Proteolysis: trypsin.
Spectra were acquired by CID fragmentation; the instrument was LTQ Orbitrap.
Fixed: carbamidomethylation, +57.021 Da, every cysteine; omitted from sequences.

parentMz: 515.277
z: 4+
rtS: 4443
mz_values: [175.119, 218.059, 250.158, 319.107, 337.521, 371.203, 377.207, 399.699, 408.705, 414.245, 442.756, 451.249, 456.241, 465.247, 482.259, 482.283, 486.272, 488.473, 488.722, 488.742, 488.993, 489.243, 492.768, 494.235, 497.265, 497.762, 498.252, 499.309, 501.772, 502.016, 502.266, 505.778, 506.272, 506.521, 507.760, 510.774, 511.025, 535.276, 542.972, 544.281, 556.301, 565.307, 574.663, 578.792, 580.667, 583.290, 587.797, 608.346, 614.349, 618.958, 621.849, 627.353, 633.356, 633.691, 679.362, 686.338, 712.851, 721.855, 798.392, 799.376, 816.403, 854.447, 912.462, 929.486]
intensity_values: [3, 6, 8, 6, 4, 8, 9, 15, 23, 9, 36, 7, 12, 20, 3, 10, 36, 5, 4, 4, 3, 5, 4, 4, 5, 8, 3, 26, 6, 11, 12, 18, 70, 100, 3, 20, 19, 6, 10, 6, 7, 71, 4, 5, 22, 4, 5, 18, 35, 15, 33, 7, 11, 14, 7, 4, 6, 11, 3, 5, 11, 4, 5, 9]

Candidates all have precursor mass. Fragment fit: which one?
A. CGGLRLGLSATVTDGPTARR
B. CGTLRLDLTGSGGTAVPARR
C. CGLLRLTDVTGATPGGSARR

B, peptide CGTLRLDLTGSGGTAVPARR. Matched b and y ion counts: 4 for A, 22 for B and 8 for C.

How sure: 0.99
Labelled peaks: 565.307 [y12++], 506.272 [y11-NH3++], 486.272 [y10++], 442.756 [y9++], 614.349 [y18+++], 621.849 [y13++], 499.309 [y4+], 408.705 [b7++], 580.667 [y17+++], 465.247 [b8++], 510.774 [precursor-H2O++++], 511.025 [precursor-NH3++++], 505.778 [y11-H2O++], 399.699 [b7-H2O++], 633.691 [y19+++ M+1], 456.241 [b8-H2O++], 721.855 [b15-H2O++], 633.356 [y19+++], 816.403 [b7+], 542.972 [y16+++], 482.283 [y4-NH3+], 414.245 [y8++], 929.486 [b8+], 377.207 [y12+++], 250.158 [y4++], 556.301 [y12-H2O++], 679.362 [y14++], 319.107 [b3+], 535.276 [b10-H2O++], 218.059 [b2+], 544.281 [b10++], 578.792 [b11-H2O++], 799.376 [b7-NH3+], 587.797 [b11++], 912.462 [b8-NH3+], 686.338 [b14-H2O++], 175.119 [y1+], 798.392 [b7-H2O+]